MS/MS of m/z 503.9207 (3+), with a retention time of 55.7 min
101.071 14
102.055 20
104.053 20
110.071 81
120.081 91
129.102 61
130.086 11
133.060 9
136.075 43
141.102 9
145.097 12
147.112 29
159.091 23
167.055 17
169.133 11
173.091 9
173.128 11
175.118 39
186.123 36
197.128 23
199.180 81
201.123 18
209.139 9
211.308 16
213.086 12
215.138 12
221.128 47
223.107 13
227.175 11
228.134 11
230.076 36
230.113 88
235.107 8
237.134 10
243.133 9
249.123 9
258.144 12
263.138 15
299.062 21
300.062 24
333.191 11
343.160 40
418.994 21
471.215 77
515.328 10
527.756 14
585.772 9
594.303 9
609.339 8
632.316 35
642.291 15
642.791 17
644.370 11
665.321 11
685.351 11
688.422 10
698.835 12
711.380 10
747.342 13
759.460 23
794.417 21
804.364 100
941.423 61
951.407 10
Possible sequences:
#1 LLNDIHGDFYFR, probability 0.99
Modifications: none | Formula: C71H100N18O19 | Mass error: -0.6 ppm | Intensity explained: 49% | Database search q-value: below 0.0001 | Order not fixed by the main ion series: N3-D4, F9-F11
Interpreted peaks:
mz,ion
804.364,y6
120.081,F immonium
110.071,H immonium
199.180,a2
471.215,y7 2+
941.423,y7
136.075,Y immonium
343.160,int LND
175.118,y1
230.076,int ND
632.316,y4
642.791,y10 2+ isotope
642.291,y10 2+
527.756,y8 2+
747.342,y5
698.835,y11 2+
227.175,b2
228.134,int LN

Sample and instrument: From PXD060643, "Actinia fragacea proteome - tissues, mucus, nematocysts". The sample is from Actinia fragacea. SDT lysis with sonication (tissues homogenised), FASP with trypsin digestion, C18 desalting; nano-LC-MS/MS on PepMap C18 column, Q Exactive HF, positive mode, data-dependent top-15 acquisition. Experimental condition: material: nematocysts; extract: SDT buffer protein extract, trypsin digest. Cleaved with trypsin. These spectra were measured on Q Exactive HF.